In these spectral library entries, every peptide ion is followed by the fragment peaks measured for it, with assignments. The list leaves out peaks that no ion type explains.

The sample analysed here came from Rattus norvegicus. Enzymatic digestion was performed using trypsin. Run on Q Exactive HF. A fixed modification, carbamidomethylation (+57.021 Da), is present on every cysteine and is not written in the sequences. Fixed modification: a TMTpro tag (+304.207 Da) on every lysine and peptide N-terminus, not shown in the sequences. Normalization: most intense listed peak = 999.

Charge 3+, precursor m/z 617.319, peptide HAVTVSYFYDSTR
110.071	68	immonium H
120.081	120	immonium F
136.076	340	immonium Y
158.092	35	y1-17
173.128	126	internal VT-28
175.119	116	y1
201.123	62	internal VT
221.640	495	b1^2
223.108	86	internal SY-28
251.103	50	internal SY
259.140	26	y2-17
283.144	93	internal YF-28
305.214	54	intact tag
311.139	42	internal YF
363.199	277	y3
398.172	26	internal SYF
406.751	27	b5^2
414.278	88	a1
426.166	30	internal FYD
442.273	523	b1
478.225	103	y4
485.316	48	a2
513.310	999	b2
584.384	346	a3
612.379	440	b3
624.261	26	y5-17
641.289	316	y5
695.416	890	b4-18
713.426	360	b4
771.331	30	y6-17
784.500	30	a5
788.357	451	y6
794.484	60	b5-18
812.492	25	b5
881.516	250	b6-18
899.527	79	b6
951.420	340	y7
1020.437	61	y8-18
1038.452	786	y8
1137.521	206	y9
1220.555	41	y10-18
1238.569	246	y10
1337.638	29	y11
Posterior probability: 0.99

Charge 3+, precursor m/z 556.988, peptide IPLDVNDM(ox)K
305.215	266	intact tag
326.171	188	internal PLD
390.304	184	a1
418.299	999	b1
451.320	537	y1
534.358	153	y2-64
581.326	47	y2-17
598.356	115	y2
628.436	103	b3
649.385	152	y3-64
713.383	85	y3
743.463	729	b4
763.427	72	y4-64
810.399	47	y4-17
827.425	50	y4
842.531	57	b5
Posterior probability: 0.99

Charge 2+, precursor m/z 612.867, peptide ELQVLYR
112.087	27	immonium R-17
136.076	133	immonium Y
158.092	51	y1-17
175.119	291	y1
305.215	29	intact tag
321.156	86	y2-17
338.183	39	y2
341.218	41	internal LQV
434.259	86	b1
451.266	38	y3
547.341	93	b2
550.335	29	y4
647.405	27	a3
675.400	301	b3
678.393	34	y5
746.474	28	a4
774.468	223	b4
791.478	216	y6
887.553	114	b5
1224.727	999	precursor
Posterior probability: 0.99

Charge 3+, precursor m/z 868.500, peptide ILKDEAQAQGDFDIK
305.215	140	intact tag
390.304	74	a1
418.299	198	b1
451.320	446	y1
531.383	81	b2
564.404	344	y2
679.429	209	y3
826.500	241	y4
941.529	82	y5
963.686	77	b3
998.548	301	y6
1078.712	292	b4
1109.585	80	y7-17
1126.608	115	y7
1179.759	47	a5
1197.645	168	y8
1207.756	199	b5
1250.797	47	a6
1278.794	212	b6
1378.856	125	a7
1396.740	58	y10
1406.851	459	b7
1477.890	296	b8
1525.783	73	y11
1577.948	69	a9
1605.947	199	b9
1777.996	259	b11
1925.066	45	b12
2023.069	51	b13-17
2040.091	340	b13
2153.176	70	b14
2186.194	83	y14
2603.486	999	precursor
Posterior probability: 0.99